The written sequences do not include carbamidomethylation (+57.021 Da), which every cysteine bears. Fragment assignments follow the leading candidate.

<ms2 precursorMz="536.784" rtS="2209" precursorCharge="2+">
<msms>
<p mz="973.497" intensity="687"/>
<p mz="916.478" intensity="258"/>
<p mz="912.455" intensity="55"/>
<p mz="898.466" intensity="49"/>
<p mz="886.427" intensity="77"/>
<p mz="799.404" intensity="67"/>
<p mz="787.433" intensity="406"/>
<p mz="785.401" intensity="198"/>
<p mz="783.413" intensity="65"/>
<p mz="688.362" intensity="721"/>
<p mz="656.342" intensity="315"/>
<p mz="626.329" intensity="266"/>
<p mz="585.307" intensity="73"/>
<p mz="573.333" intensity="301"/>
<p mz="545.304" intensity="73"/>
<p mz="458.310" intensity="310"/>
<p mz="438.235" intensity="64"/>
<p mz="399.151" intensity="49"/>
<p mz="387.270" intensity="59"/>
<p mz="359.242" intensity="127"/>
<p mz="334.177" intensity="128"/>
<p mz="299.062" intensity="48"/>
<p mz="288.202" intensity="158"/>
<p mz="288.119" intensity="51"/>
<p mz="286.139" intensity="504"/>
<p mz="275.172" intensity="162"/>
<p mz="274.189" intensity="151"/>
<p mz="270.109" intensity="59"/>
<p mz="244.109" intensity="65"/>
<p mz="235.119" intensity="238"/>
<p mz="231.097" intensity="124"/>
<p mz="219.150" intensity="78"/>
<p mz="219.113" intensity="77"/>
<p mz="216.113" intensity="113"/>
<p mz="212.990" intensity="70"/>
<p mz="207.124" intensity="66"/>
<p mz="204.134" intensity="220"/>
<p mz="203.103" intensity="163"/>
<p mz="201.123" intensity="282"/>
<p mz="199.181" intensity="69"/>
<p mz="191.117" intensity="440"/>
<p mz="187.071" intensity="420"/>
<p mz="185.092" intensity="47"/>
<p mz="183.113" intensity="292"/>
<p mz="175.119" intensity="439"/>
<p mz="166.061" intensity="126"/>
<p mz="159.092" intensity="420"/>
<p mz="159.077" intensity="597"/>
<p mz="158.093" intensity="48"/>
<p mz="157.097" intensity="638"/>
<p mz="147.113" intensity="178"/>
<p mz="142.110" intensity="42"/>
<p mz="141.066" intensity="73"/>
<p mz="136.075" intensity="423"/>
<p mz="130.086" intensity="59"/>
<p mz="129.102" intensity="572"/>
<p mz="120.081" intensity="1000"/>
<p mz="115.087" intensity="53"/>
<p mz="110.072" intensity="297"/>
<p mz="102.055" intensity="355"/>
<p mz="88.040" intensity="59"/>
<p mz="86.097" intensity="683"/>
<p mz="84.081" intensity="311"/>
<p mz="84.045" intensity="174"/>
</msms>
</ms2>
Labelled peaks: [(84.045, "immonium E-H2O"), (86.097, "immonium L/I"), (88.040, "immonium D"), (102.055, "immonium E"), (129.102, "a2"), (157.097, "b2"), (158.093, "y1-NH3"), (175.119, "y1"), (274.189, "y2"), (286.139, "b3"), (387.270, "y3"), (458.310, "y4"), (573.333, "y5"), (688.362, "y6"), (787.433, "y7"), (898.466, "b9"), (916.478, "y8"), (973.497, "y9")]
Match: VGEVDDALVR
Certainty: 99%
Calculated monoisotopic mass: 1071.5560 Da
Matched intensity: 43%
Backbone bonds with an ion: 9 of 9
Neutral mass: 1071.553 Da
Probable second peptide in the scan: DATEAFYAGK, 2+, precursor 536.75. Ions: y1 147.113, b2 187.071, y2 204.134, y3 275.172, b3 288.119, y4 438.235, y5 585.307, y6 656.342, y8 886.427

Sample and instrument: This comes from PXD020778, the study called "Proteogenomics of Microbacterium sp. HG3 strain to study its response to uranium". The sample comes from Microbacterium sp. The protein sample was treated with trypsin for digestion. For these measurements the instrument was Q Exactive HF.